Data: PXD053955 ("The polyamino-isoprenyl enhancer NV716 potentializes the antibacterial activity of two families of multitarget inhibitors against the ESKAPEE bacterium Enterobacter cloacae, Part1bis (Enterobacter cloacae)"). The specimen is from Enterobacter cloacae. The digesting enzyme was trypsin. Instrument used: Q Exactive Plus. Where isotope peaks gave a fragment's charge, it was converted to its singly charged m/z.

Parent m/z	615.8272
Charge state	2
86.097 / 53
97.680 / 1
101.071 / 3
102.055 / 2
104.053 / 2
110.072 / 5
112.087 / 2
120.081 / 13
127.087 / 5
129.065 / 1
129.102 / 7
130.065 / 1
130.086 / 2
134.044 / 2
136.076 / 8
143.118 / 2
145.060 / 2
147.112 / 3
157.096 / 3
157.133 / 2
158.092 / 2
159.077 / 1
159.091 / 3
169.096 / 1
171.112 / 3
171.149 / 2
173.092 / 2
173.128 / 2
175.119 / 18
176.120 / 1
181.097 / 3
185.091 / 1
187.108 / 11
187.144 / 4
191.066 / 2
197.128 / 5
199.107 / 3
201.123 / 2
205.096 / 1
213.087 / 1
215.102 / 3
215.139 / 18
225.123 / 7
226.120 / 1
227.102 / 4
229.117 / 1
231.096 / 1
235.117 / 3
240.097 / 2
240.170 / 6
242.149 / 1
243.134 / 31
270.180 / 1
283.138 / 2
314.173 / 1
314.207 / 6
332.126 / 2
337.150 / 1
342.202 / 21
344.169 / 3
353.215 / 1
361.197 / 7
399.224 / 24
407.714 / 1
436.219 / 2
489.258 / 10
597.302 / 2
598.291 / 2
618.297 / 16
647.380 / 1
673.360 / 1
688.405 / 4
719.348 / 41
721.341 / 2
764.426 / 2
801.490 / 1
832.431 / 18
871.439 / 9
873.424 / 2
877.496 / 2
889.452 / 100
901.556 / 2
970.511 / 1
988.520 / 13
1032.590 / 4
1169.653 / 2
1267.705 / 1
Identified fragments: 175.119 = y1 | 361.197 = y2 | 489.258 = y3 | 618.297 = y4 | 719.348 = y5 | 832.431 = y6 | 889.452 = y7 | 988.520 = y8 | 243.134 = b2 | 342.202 = b3 | 399.224 = b4 | 158.092 = y1-NH3 | 344.169 = y2-NH3 | 407.714 = y6-H2O++ | 871.439 = y7-H2O | 970.511 = y8-H2O | 225.123 = b2-H2O | 102.055 = a1 | 215.139 = a2 | 314.207 = a3 | 129.102 = internal-VG-CO | 143.118 = internal-GL-CO | 157.096 = internal-VG | 171.112 = internal-GL | 213.087 = internal-TE-H2O | 231.096 = internal-TE | 270.180 = internal-IVG | 86.097 = Imm-L/I | 101.071 = Imm-Q | 112.087 = Imm-R-NH3 | 159.091 = Imm-W | 176.120 = y1 M+1
Best hit: [Formyl]-TIVGLTEQWR
Reliability: leaning, 80%
Also possible: T[Formyl]IVGLTEQWR - doubtful, 10%
The doubt is over which residue is modified.
Organism: Enterobacter cloacae
Neutral mass: 1229.640 Da